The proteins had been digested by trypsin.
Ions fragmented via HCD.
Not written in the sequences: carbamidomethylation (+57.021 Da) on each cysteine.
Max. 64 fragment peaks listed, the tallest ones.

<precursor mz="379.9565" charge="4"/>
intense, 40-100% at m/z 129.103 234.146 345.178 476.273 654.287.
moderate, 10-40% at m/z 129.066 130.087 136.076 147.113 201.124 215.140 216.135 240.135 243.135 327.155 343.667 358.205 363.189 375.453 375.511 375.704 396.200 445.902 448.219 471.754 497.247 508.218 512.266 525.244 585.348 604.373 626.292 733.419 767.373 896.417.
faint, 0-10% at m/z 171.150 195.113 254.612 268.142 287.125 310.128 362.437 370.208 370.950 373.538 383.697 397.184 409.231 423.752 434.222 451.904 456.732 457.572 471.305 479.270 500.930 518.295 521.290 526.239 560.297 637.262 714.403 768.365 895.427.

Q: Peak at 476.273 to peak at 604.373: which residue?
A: A residue mass of 128.095, that of lysine (K), matches the observed gap of 128.100.

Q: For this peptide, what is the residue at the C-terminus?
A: Residue: lysine (K).

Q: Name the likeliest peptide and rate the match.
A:
- QQREELEKLESK (confident)

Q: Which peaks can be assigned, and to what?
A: [(129.10, "y1-H2O"), (130.09, "y1-NH3"), (147.11, "y1"), (215.14, "int. EL-CO"), (216.14, "y2-H2O"), (234.15, "y2"), (243.14, "int. EL"), (327.16, "b5-H2O 2+"), (345.18, "y3-H2O"), (358.21, "y6-H2O 2+"), (363.19, "y3"), (375.45, "parent-H2O 4+"), (375.70, "parent-NH3 4+"), (383.70, "b6-H2O 2+"), (396.20, "b3-NH3"), (423.75, "y7 2+"), (448.22, "b7-H2O 2+"), (457.57, "b11 3+"), (476.27, "y4"), (479.27, "y8-H2O 2+"), (512.27, "b8-H2O 2+"), (525.24, "b4-NH3"), (604.37, "y5"), (654.29, "b5-NH3"), (767.37, "b6-NH3"), (895.43, "b7-H2O"), (896.42, "b7-NH3")]

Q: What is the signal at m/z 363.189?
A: That's y3 at m/z 363.189, in other words the last 3 residues (ESK), charge 1+.

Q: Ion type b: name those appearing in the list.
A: b11.

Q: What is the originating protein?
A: Kinesin-like protein KIF16B (KIF16B, Q96L93), residues 601 to 612.

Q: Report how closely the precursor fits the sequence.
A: The theoretical m/z is 379.9546, which gives an error of +5.0 ppm.